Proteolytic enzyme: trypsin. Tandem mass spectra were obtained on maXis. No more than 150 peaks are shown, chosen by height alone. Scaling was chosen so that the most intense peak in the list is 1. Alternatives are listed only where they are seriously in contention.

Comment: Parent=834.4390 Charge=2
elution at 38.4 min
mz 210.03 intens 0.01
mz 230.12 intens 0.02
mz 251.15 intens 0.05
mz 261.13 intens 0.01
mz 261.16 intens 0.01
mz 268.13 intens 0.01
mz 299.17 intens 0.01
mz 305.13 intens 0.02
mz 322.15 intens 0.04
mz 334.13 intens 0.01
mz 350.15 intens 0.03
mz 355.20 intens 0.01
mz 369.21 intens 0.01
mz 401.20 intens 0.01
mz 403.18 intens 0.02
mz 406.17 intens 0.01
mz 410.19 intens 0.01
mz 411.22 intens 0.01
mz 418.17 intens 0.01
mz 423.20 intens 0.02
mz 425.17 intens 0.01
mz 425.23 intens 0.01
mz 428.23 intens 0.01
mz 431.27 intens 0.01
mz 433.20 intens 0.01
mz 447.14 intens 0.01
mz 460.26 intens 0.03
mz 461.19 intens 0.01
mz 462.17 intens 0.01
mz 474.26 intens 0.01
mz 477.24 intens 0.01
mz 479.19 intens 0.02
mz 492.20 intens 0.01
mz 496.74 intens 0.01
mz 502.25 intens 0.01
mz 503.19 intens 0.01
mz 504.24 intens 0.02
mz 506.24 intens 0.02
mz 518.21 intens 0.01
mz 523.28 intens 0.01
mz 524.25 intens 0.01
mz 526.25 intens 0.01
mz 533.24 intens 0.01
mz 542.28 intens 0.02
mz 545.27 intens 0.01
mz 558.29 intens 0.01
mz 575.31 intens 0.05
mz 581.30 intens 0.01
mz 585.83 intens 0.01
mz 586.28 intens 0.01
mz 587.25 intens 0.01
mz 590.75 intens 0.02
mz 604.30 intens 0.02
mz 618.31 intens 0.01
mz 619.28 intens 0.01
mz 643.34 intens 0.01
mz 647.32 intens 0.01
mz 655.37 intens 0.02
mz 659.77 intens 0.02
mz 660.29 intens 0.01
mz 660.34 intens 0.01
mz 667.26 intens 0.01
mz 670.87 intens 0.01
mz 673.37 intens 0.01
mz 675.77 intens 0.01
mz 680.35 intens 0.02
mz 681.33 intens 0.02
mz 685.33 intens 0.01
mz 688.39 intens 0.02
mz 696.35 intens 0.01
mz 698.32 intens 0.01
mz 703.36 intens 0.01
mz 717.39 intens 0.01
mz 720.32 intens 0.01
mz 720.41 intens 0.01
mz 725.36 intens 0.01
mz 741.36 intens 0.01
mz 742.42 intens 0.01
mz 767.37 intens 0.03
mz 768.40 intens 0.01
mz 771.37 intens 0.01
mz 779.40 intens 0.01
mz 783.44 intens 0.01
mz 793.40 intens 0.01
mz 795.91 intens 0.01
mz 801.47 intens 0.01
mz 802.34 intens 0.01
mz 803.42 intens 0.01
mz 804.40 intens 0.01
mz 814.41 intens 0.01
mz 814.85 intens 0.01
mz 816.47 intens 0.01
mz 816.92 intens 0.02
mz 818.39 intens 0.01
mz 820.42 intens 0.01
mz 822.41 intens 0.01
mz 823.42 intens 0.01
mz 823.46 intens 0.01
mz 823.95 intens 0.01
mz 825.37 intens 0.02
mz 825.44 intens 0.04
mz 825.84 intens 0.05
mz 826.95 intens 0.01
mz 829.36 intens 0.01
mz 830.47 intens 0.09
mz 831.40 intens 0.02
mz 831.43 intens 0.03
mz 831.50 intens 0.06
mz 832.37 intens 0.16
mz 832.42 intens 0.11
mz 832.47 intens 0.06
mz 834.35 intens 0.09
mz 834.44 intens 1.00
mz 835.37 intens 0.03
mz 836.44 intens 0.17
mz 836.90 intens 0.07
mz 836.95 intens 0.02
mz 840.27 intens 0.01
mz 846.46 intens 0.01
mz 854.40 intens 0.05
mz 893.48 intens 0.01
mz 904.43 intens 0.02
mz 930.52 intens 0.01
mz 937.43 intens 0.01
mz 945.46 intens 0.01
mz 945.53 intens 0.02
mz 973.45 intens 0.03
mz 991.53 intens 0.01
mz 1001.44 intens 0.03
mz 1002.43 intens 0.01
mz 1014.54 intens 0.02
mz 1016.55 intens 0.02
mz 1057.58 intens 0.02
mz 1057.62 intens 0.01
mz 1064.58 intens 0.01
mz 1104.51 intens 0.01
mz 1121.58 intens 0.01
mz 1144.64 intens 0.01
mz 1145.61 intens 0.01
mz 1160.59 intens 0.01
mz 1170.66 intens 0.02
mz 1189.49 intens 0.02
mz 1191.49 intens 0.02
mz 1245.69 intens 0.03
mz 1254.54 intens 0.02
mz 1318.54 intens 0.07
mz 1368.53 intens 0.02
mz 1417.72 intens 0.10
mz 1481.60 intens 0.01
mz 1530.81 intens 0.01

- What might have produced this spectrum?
  HLGDTSQVLLVTNDR
Confidence in the match: 99%

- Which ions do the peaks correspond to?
  604.30 -> y5, 717.39 -> y6, 830.47 -> y7, 1057.62 -> y9, 1144.64 -> y10, 1245.69 -> y11, 1417.72 -> y13, 1530.81 -> y14, 251.15 -> b2, 423.20 -> b4, 524.25 -> b5, 1064.58 -> b10, 506.24 -> b5-H2O, 1145.61 -> b11-H2O, 825.44 -> parent-H2O++, 834.44 -> parent++

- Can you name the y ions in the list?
  y5, y6, y7, y9, y10, y11, y13 and y14.

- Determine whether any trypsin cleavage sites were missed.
  The peptide contains none.

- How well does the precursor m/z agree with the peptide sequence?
  By calculation the m/z is 834.4392, which means an error of -0.2 ppm.

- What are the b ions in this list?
  b2, b4, b5 and b10.